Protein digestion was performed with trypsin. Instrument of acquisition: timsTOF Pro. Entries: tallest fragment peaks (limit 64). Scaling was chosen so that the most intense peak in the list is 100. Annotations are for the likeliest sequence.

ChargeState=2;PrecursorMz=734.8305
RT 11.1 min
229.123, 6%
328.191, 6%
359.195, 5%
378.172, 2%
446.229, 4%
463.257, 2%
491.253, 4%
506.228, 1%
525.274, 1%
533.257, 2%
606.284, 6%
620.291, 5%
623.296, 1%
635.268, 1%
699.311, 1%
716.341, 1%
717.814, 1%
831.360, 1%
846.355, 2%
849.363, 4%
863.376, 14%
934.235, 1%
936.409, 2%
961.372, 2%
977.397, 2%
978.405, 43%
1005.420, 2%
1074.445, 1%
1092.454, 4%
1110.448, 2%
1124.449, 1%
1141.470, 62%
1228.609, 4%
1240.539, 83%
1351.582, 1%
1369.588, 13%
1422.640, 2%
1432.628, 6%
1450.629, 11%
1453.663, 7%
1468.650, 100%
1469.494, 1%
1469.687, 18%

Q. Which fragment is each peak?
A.
328.191: b3+
359.195: y3+
446.229: y4+
463.257: a4+
491.253: b4+
506.228: VYDQ internal
533.257: y5+
606.284: b5+
620.291: y6+
831.360: b7-H2O+
846.355: y8-NH3+
849.363: b7+
863.376: y8+
936.409: b8+
961.372: y9-NH3+
978.405: y9+
1005.420: b9-H2O+
1092.454: b10-H2O+
1110.448: b10+
1124.449: y10-NH3+
1141.470: y10+
1240.539: y11+
1351.582: y12-H2O+
1369.588: y12+
1468.650: precursor+

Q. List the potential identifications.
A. VEVYDQDSSSPDK
P(correct): 99%
Other contenders: none

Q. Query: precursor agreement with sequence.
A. The theoretical value, m/z 734.8255, yields a relative error of +6.7 ppm.

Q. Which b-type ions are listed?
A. b3, b4, b5, b7, b8 and b10.

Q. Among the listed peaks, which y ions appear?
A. y3, y4, y5, y6, y8, y9, y10, y11 and y12.